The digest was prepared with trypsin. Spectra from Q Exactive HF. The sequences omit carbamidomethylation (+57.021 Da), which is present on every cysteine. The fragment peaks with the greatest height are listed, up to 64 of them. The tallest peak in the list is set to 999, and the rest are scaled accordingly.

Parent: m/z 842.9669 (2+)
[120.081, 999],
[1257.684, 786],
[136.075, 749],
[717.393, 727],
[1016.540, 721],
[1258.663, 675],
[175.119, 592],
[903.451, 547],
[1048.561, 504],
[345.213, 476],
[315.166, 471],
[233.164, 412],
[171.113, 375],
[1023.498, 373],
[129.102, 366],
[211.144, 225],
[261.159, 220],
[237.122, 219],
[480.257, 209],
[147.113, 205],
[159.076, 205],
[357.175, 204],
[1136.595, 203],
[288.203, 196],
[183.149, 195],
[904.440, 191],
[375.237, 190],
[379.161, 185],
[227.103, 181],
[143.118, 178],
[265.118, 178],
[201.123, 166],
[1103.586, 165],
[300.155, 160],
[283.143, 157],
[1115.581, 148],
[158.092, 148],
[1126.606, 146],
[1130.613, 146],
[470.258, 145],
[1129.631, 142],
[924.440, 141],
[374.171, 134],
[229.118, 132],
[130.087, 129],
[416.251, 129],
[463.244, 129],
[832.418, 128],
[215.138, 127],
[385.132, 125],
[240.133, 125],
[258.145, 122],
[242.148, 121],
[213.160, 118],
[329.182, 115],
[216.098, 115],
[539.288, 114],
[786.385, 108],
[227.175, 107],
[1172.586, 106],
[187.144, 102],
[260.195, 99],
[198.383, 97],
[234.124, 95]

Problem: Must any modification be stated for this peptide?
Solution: Modifications to report: none.

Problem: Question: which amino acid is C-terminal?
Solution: R, that is, arginine.

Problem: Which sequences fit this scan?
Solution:
1) SAVGIGALLADGIGDTVR: 0.99

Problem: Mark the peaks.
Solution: 158.09 = y1-NH3+, 159.08 = b2+, 175.12 = y1+, 240.13 = b3-H2O+, 242.15 = internal-IGA, 258.15 = b3+, 300.16 = internal-LAD, 315.17 = b4+, 357.18 = internal-LADG, 375.24 = y3+, 717.39 = y7+, 832.42 = y8+, 903.45 = y9+, 904.44 = y9+ isotope, 1016.54 = y10+, 1129.63 = y11+, 1257.68 = y13+

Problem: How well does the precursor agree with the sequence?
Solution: theoretical_mz=842.9651; error=+2.2 ppm.

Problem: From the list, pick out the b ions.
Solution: b2, b3 and b4.